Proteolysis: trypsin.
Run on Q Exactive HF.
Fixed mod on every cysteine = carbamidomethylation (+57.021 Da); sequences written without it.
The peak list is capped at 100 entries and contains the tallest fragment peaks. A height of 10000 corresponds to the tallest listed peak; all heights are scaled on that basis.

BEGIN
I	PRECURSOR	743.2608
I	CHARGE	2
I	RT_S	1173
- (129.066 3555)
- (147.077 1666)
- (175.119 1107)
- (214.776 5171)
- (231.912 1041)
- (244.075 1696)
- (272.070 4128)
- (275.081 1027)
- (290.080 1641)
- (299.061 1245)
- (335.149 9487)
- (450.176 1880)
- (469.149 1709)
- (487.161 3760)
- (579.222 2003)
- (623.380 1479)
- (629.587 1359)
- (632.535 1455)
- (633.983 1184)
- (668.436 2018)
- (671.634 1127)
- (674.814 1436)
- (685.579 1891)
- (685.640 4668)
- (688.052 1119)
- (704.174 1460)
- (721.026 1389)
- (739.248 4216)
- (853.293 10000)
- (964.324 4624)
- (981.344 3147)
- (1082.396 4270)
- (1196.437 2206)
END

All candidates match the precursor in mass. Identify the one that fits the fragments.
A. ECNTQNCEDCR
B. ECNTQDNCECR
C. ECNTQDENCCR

The answer is A.

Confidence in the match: 99%
Peak assignments: 175.12 -> y1, 272.07 -> b2-H2O, 275.08 -> internal-CN, 290.08 -> b2, 335.15 -> y2, 450.18 -> y3, 487.16 -> b4-H2O, 579.22 -> y4, 739.25 -> y5, 853.29 -> y6, 964.32 -> y7-NH3, 981.34 -> y7, 1082.40 -> y8, 1196.44 -> y9